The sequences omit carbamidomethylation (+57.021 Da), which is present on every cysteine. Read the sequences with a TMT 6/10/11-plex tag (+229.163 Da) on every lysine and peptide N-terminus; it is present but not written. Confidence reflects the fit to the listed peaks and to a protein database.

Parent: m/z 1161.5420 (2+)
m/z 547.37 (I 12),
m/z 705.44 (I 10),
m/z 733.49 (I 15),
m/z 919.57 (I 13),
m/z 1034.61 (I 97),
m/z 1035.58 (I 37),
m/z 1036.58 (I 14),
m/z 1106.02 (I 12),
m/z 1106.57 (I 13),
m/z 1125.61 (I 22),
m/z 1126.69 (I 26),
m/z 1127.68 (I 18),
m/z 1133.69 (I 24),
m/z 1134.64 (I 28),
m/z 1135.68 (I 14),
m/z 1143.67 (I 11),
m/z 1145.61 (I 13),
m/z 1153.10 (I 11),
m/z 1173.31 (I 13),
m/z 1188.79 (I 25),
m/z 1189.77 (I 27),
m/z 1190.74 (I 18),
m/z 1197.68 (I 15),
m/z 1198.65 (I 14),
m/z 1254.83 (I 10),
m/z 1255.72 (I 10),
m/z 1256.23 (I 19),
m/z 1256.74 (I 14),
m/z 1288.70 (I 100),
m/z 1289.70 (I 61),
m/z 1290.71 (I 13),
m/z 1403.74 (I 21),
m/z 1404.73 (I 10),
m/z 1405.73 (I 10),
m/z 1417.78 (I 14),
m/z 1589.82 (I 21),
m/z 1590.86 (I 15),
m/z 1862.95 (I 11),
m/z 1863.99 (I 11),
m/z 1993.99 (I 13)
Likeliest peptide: VMSWWDYGYQITAMAN(+0.98)R [65%]; alternatively VMSWWDYGYQ(+0.98)ITAMANR [20%]
Neutral mass: 2321.069 Da
Ion assignments, taking the likeliest candidate: 1125.61 -> y10, 1288.70 -> y11, 1403.74 -> y12, 1589.82 -> y13, 1862.95 -> y15, 1993.99 -> y16, 547.37 -> b3, 733.49 -> b4, 919.57 -> b5, 1034.61 -> b6, 1197.68 -> b7, 1254.83 -> b8, 1417.78 -> b9, 705.44 -> a4, 1035.58 -> b6 13C, 1198.65 -> b7 13C, 1289.70 -> y11 13C, 1404.73 -> y12 13C, 1590.86 -> y13 13C, 1863.99 -> y15 13C

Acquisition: Species sampled: Mus musculus. The study asks whether the schizophrenia-associated A391T variant of the manganese transporter SLC39A8 changes protein N-glycosylation in the brain, using homozygous knock-in mice compared with wild type. Cortex N-glycopeptides from several mice were enriched, TMT-labelled, pooled and fractionated by high-pH reversed phase. These runs are fractions of one multiplexed pool. Recorded for this sample: material: cerebral cortex; time: adult; extract: N-glycopeptides (HILIC and multi-lectin enrichment, PNGase F deglycosylated); fraction: 14. Digestion protease: trypsin. Instrument and fragmentation method: Orbitrap Fusion Lumos, CID. Low-resolution MS/MS; allow 0.5 m/z on fragment masses.